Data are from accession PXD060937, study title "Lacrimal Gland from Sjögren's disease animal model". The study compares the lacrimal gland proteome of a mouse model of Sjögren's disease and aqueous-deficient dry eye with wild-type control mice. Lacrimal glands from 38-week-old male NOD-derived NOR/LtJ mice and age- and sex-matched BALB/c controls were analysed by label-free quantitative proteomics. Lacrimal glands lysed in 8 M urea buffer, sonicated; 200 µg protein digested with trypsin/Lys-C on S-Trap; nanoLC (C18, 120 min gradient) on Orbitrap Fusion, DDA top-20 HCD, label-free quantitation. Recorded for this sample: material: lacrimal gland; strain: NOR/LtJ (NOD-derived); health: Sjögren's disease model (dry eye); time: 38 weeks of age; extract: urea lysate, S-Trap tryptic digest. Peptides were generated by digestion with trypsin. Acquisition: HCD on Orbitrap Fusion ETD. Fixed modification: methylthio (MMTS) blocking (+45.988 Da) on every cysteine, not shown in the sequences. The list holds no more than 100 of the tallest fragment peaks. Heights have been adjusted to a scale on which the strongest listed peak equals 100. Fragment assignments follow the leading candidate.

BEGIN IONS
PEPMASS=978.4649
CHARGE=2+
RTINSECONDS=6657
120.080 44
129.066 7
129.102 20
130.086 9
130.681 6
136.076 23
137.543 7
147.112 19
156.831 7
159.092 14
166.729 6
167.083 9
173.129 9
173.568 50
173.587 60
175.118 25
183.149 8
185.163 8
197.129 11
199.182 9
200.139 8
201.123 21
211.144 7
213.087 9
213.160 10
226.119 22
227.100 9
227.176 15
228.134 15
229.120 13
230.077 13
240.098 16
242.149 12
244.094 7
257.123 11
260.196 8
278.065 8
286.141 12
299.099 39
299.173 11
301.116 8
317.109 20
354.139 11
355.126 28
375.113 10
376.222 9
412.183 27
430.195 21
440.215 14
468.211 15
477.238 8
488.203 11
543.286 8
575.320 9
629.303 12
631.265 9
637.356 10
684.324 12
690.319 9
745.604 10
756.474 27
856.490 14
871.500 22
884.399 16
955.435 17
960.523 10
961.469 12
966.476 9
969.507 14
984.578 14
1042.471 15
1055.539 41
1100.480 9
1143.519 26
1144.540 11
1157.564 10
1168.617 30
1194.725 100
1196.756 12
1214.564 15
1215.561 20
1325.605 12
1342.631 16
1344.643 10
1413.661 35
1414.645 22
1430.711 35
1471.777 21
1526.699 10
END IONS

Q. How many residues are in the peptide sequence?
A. The peptide has 19 residues.

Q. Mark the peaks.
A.
y1 147.112
y6 684.324
y8 884.399
y9 955.435
y10 1042.471
y11 1143.519
y12 1214.564
y13 1342.631
y14 1413.661
b2 230.077
b3 317.109
b4 430.195
b5 543.286
y1-H2O 129.102
y1-NH3 130.086
y13-NH3 1325.605
b3-H2O 299.099
b4-H2O 412.183
Imm-F 120.080
y12 isotope 1215.561

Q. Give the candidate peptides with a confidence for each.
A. DNSIIAQATSAAEAFCAVK [0.99]

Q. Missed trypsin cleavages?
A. It has none.

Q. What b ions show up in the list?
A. b2, b3, b4 and b5.

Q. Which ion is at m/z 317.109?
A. The peak at m/z 317.109 is the ion b3, which here means the first 3 residues (DNS), charge 1+.

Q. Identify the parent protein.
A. Interferon gamma inducible protein 47 (Ifi47, Q99M59), residues 361 to 379.